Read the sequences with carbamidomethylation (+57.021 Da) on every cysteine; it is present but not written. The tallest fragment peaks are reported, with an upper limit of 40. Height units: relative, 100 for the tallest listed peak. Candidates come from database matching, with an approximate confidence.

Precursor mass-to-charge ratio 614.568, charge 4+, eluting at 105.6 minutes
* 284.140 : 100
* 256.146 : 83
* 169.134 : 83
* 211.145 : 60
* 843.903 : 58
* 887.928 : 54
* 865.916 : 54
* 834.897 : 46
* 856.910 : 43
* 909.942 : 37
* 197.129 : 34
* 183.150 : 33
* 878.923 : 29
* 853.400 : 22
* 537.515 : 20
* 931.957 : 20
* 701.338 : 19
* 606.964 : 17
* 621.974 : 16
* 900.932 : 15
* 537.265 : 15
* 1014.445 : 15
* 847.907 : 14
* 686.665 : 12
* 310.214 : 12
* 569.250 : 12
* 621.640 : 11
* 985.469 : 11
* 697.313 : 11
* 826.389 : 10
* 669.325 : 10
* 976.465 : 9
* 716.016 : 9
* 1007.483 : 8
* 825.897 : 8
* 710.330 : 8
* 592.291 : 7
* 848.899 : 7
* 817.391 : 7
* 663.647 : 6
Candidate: LPVPWPTLVTTFSYGVQCFSR
Reliability: 0.90
Next best: nothing close
Modified residues: only the fixed ones | Elemental formula: C116H171N27O30S | Calculated mass: 2454.2406 Da | Share of listed intensity explained: 20% | Cleavages seen: 6 of 20 | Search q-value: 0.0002 | Protein match: Green fluorescent protein (GFP, P42212) | Position in protein: 53-73 | Taxon: Aequorea victoria | Precursor neutral mass: 2454.243 Da | Order taken from the database: L1-P2, P4-W5, P6-Y14, G15-V16, C18-R21
Peaks accounted for: 183.150 (a2) | 211.145 (b2) | 310.214 (b3) | 537.265 (y18⁴⁺) | 537.515 (y18⁴⁺ M+1) | 569.250 (y4) | 697.313 (y5) | 853.400 (y7) | 931.957 (y16²⁺)

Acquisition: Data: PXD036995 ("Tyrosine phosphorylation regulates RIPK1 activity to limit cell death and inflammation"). The sample is from Homo sapiens. Recorded for this sample: strain: HEK293T; material: cells; genotype: overexpression of Flag-tagged human RIPK1; treatment: anti-Flag pull-down of Flag-RIPK1; extract: anti-Flag immunoprecipitate, in-gel tryptic digest. Digestion was done with trypsin. Peptides were fragmented with HCD and the spectra were recorded on Orbitrap Fusion.